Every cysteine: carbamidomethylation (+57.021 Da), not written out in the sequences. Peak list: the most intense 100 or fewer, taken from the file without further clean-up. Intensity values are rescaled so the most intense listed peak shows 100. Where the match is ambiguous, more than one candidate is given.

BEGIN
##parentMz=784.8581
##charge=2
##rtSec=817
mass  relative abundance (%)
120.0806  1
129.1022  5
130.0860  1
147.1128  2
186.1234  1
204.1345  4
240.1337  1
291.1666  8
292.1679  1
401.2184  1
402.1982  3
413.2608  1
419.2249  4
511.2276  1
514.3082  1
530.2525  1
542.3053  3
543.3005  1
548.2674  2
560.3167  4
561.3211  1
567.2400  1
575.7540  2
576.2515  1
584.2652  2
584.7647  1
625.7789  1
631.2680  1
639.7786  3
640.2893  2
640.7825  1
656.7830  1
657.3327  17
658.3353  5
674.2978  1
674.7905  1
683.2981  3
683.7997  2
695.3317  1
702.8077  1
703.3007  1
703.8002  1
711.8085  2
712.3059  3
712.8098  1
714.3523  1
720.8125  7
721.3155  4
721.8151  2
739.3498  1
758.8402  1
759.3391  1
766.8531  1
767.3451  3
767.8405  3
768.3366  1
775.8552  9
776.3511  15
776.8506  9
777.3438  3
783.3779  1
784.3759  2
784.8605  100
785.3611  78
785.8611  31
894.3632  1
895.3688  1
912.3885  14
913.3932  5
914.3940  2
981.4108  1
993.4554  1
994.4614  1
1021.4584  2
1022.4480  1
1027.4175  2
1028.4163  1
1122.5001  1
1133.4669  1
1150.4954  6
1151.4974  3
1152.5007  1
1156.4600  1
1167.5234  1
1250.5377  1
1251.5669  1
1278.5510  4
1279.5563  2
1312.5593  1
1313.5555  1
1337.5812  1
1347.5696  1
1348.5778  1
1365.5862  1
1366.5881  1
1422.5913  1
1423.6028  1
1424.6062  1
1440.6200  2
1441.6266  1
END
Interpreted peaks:
| m/z | ion |
|---|---|
| 147.1128 | y1 |
| 204.1345 | y2 |
| 291.1666 | y3 |
| 419.2249 | y4 |
| 548.2674 | y5 |
| 695.3317 | y6 |
| 912.3885 | y8 |
| 1027.4175 | y9 |
| 1156.4600 | y10 |
| 1312.5593 | y11 |
| 656.7830 | y11(2+) |
| 1440.6200 | y12 |
| 720.8125 | y12(2+) |
| 413.2608 | b3 |
| 542.3053 | b4 |
| 657.3327 | b5 |
| 714.3523 | b6 |
| 1021.4584 | b8 |
| 511.2276 | b8(2+) |
| 1150.4954 | b9 |
| 575.7540 | b9(2+) |
| 1278.5510 | b10 |
| 639.7786 | b10(2+) |
| 1365.5862 | b11 |
| 683.2981 | b11(2+) |
| 711.8085 | b12(2+) |
| 129.1022 | y1-H2O |
| 130.0860 | y1-NH3 |
| 186.1234 | y2-H2O |
| 401.2184 | y4-H2O |
| 402.1982 | y4-NH3 |
| 530.2525 | y5-H2O |
| 895.3688 | y8-NH3 |
| 1423.6028 | y12-NH3 |
| 712.3059 | y12-NH3(2+) |
| 240.1337 | b2-NH3 |
| 1133.4669 | b9-NH3 |
| 567.2400 | b9-NH3(2+) |
| 631.2680 | b10-NH3(2+) |
| 1347.5696 | b11-H2O |
| 674.2978 | b11-H2O(2+) |
| 674.7905 | b11-NH3(2+) |
| 702.8077 | b12-H2O(2+) |
| 703.3007 | b12-NH3(2+) |
| 514.3082 | a4 |
| 993.4554 | a8 |
| 1122.5001 | a9 |
| 775.8552 | prec-H2O(2+) |
| 776.3511 | prec-NH3(2+) |
| 784.8605 | prec(2+) |
| 120.0806 | imm F |
| 292.1679 | y3 M+1 |
| 576.2515 | b9(2+) M+1 |
| 658.3353 | b5 M+1 |
| 683.7997 | b11(2+) M+1 |
| 703.8002 | b12-NH3(2+) M+1 |
| 712.8098 | y12-NH3(2+) M+1 |
| 721.3155 | y12(2+) M+1 |
| 721.8151 | y12(2+) M+2 |
| 776.8506 | prec-NH3(2+) M+1 |
| 785.3611 | prec(2+) M+1 |
| 785.8611 | prec(2+) M+2 |
| 913.3932 | y8 M+1 |
| 914.3940 | y8 M+2 |
| 994.4614 | a8 M+1 |
| 1028.4163 | y9 M+1 |
| 1151.4974 | b9 M+1 |
| 1152.5007 | b9 M+2 |
| 1279.5563 | b10 M+1 |
| 1313.5555 | y11 M+1 |
| 1348.5778 | b11-H2O M+1 |
| 1366.5881 | b11 M+1 |
| 1424.6062 | y12-NH3 M+1 |
| 1441.6266 | y12 M+1 |
Peptide call: KQREN[Deamidated]GCFEQSGK, very high
Modifications: deamidation on N5; Theoretical neutral mass: 1567.7049 Da; Error: -2.1 ppm; Share of listed intensity explained: 92%; Bonds covered: 12 of 12; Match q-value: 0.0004; Observed mass: 1567.702 Da; Order not shown by the fragments: none

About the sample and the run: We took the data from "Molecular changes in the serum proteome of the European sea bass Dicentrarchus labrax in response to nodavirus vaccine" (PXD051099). The material is from Dicentrarchus labrax. Sample details: material: blood serum. Digestion was done with trypsin. Acquired on Orbitrap Exploris 480.